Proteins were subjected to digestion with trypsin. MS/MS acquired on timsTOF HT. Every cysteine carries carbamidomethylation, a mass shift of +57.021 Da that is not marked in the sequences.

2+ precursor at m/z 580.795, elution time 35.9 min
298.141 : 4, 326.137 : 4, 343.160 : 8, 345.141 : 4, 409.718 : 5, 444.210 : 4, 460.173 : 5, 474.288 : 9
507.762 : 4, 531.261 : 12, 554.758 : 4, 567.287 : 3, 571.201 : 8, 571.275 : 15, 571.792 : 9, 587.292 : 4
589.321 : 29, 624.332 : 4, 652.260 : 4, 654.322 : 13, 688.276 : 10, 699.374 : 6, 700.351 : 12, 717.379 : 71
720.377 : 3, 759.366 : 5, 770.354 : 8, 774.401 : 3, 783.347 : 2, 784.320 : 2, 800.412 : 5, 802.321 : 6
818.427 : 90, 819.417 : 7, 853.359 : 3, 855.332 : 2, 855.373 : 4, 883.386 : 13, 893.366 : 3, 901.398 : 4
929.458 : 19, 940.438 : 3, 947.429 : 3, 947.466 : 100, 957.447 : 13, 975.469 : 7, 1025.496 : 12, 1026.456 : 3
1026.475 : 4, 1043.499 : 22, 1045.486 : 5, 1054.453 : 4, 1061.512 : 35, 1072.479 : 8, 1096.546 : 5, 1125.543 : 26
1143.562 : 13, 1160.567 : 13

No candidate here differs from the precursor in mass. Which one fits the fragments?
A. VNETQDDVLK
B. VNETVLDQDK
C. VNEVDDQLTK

Answer: A (VNETQDDVLK).

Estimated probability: 99%
Explained peaks: 474.288 -> y4 | 589.321 -> y5 | 717.379 -> y6 | 818.427 -> y7 | 409.718 -> y7²⁺ | 947.466 -> y8 | 1061.512 -> y9 | 531.261 -> y9²⁺ | 343.160 -> b3 | 444.210 -> b4 | 802.321 -> b7 | 901.398 -> b8 | 699.374 -> y6-H2O | 700.351 -> y6-NH3 | 800.412 -> y7-H2O | 929.458 -> y8-H2O | 1043.499 -> y9-H2O | 326.137 -> b3-NH3 | 784.320 -> b7-H2O | 883.386 -> b8-H2O | 571.792 -> p-H2O²⁺ | 345.141 -> int(NET)